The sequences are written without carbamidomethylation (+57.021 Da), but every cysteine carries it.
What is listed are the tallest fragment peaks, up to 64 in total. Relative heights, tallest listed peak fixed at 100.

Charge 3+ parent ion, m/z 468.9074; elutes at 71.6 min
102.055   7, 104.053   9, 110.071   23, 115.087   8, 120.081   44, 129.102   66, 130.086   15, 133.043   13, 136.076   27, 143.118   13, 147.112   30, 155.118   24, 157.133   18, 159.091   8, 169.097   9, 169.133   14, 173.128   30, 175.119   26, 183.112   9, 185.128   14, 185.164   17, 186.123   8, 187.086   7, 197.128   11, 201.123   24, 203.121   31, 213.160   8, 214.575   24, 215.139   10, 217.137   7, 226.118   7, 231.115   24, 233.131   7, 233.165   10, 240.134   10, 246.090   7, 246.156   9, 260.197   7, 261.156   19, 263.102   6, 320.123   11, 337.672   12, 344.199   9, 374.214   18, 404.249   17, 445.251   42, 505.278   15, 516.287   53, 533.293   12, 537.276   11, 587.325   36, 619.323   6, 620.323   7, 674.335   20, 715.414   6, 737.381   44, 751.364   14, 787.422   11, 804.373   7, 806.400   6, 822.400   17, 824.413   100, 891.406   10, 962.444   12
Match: VMIVASGCAAAQAR
Est. probability: 50%
Alternatives: VMLVASGCAAAQAR (50%)
Mass alone cannot separate the I and L versions.
Observed mass: 1403.700 Da
What each peak is (first sequence):
102.055   7 <n/a>, 104.053   9 <imm(M)>, 110.071   23 <n/a>, 115.087   8 <n/a>, 120.081   44 <n/a>, 129.102   66 <n/a>, 130.086   15 <n/a>, 133.043   13 <imm(C(cam))>, 136.076   27 <n/a>, 143.118   13 <n/a>, 147.112   30 <n/a>, 155.118   24 <n/a>, 157.133   18 <n/a>, 159.091   8 <n/a>, 169.097   9 <n/a>, 169.133   14 <n/a>, 173.128   30 <n/a>, 175.119   26 <y1>, 183.112   9 <n/a>, 185.128   14 <n/a>, 185.164   17 <n/a>, 186.123   8 <n/a>, 187.086   7 <n/a>, 197.128   11 <n/a>, 201.123   24 <n/a>, 203.121   31 <a2>, 213.160   8 <n/a>, 214.575   24 <n/a>, 215.139   10 <n/a>, 217.137   7 <n/a>, 226.118   7 <n/a>, 231.115   24 <b2>, 233.131   7 <n/a>, 233.165   10 <n/a>, 240.134   10 <n/a>, 246.090   7 <n/a>, 246.156   9 <y2>, 260.197   7 <n/a>, 261.156   19 <n/a>, 263.102   6 <n/a>, 320.123   11 <n/a>, 337.672   12 <n/a>, 344.199   9 <b3>, 374.214   18 <y3>, 404.249   17 <n/a>, 445.251   42 <y4>, 505.278   15 <n/a>, 516.287   53 <y5>, 533.293   12 <n/a>, 537.276   11 <n/a>, 587.325   36 <y6>, 619.323   6 <n/a>, 620.323   7 <n/a>, 674.335   20 <n/a>, 715.414   6 <n/a>, 737.381   44 <n/a>, 751.364   14 <n/a>, 787.422   11 <n/a>, 804.373   7 <y8>, 806.400   6 <n/a>, 822.400   17 <n/a>, 824.413   100 <n/a>, 891.406   10 <y9>, 962.444   12 <y10>

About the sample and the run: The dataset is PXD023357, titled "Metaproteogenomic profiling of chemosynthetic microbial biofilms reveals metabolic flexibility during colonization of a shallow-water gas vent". Experimental condition: organism: microbial mat metagenome (Epsilon- and Gammaproteobacteria); material: filamentous microbial biofilm; setting: shallow-water marine gas vent, about 3 m depth; extract: total protein, Laemmli buffer and urea, in-gel trypsin digest; method: label-free nanoLC-MS/MS, C18, Q Exactive HF, data-dependent acquisition. The peptides result from digestion with trypsin.